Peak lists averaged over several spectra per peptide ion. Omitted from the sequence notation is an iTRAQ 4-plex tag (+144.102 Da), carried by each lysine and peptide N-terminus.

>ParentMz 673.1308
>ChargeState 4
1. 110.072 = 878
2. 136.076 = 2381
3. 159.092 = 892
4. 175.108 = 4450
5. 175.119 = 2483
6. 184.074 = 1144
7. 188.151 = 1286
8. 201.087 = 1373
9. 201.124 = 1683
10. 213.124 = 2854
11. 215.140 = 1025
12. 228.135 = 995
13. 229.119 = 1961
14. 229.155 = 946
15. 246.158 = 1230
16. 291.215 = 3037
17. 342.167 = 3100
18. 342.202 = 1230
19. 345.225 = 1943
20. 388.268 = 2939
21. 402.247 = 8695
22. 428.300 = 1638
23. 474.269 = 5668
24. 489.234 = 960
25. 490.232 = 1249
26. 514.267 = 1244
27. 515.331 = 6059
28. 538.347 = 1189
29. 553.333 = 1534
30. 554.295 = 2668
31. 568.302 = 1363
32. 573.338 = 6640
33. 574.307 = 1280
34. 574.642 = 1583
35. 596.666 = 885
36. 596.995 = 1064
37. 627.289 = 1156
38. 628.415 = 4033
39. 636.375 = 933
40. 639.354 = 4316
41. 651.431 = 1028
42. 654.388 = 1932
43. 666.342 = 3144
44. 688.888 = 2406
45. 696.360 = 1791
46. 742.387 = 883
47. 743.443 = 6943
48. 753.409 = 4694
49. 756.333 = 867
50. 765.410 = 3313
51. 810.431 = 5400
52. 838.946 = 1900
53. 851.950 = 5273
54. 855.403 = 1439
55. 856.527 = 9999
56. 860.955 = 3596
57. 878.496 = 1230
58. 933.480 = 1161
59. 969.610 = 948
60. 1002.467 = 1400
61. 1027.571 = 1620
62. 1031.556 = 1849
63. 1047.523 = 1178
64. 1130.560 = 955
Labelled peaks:
175.12 → y1 +R
402.25 → y4 +GGL
515.33 → y5 +L
628.42 → y6 +I
743.44 → y7 +D
856.53 → y8 +L
969.61 → y9 +I
246.16 → b1 +T
345.23 → b2 +V
474.27 → b3 +E
573.34 → b4 +V
553.33 → b7++ +PYK
639.35 → b9++ +GD
688.89 → b10++ +V
753.41 → b11++ +E
810.43 → b12++ +N
860.96 → b13++ +T
1031.56 → b16++ +ILD
851.95 → b13-H2O++
201.12 → int. VE-CO
215.14 → int. TI
228.14 → int. LGG
229.12 → int. VE
342.20 → int. ILD
489.23 → int. EVPY
136.08 → immonium Y
Interpretation: TVEVPYKGDVENTILDILGGLR (99%)
Calculated monoisotopic mass: 2688.4942 Da | Intensity explained: 60% | Bond coverage: 16 of 21 | Stretches of unproven order: P5-K7, G8-D9, G19-L21

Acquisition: The sample was prepared from Plasmodium falciparum. The spectra were recorded with HCD fragmentation.